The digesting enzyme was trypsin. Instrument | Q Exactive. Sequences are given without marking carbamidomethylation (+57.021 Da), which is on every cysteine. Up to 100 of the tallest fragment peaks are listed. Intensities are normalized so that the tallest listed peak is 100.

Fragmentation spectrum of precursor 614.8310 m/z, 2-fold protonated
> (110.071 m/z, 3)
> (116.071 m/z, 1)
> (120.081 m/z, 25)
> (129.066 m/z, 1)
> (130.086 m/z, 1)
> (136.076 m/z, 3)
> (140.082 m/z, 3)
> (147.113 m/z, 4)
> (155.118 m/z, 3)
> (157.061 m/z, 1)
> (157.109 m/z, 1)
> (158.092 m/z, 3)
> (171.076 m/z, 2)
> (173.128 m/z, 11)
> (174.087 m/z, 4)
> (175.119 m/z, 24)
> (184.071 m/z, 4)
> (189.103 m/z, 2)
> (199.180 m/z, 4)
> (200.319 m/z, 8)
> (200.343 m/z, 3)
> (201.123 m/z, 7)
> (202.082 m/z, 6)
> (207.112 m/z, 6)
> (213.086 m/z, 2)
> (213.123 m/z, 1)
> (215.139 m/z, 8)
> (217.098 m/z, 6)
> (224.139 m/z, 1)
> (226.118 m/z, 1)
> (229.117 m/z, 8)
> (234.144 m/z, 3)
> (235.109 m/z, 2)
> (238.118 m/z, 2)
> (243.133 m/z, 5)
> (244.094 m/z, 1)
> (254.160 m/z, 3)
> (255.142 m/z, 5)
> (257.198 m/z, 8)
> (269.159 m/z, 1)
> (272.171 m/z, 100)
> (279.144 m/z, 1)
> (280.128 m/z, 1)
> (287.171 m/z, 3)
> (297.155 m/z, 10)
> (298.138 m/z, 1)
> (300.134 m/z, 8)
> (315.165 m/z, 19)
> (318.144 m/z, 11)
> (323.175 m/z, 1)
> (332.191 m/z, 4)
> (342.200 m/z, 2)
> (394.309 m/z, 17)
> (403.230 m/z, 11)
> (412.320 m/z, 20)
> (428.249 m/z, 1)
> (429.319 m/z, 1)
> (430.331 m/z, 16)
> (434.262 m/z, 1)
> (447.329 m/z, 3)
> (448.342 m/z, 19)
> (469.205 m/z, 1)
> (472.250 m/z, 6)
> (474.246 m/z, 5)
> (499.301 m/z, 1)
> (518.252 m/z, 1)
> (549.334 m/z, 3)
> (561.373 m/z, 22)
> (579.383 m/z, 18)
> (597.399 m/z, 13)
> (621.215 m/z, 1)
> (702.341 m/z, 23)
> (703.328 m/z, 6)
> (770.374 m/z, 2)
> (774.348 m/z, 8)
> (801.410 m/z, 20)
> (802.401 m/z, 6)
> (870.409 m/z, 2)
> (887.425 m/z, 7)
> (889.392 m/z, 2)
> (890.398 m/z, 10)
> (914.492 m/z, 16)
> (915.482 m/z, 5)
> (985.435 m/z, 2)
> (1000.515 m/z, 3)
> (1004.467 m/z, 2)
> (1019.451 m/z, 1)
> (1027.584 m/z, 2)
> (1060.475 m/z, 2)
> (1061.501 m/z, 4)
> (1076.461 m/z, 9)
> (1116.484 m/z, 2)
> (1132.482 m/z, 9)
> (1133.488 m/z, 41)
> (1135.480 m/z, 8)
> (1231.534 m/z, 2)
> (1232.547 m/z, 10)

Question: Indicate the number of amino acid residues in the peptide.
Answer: It has 13 residues.

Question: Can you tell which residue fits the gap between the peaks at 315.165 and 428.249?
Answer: Spacing 113.084 -> leucine or isoleucine (L/I), residue mass 113.084.

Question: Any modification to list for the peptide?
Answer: No, none to report.

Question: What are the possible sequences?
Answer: NSIIVSPDAGGAK [0.99]

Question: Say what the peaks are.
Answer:
130.086 → y1-NH3
147.113 → y1
174.087 → a2
184.071 → b2-H2O
201.123 → y2-NH3
202.082 → b2
287.171 → a3
297.155 → b3-H2O
298.138 → b3-NH3
315.165 → b3
332.191 → y4
403.230 → y5
428.249 → b4
518.252 → y6
702.341 → y8
801.410 → y9
914.492 → y10
1027.584 → y11

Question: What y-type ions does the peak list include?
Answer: y1, y4, y5, y6, y8, y9, y10 and y11.

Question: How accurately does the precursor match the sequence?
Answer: We calculate m/z 614.8302, so the error is +1.2 ppm.

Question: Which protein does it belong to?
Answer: ribose-phosphate diphosphokinase (551448, A0A7M7L1Z3), residues 238 to 250.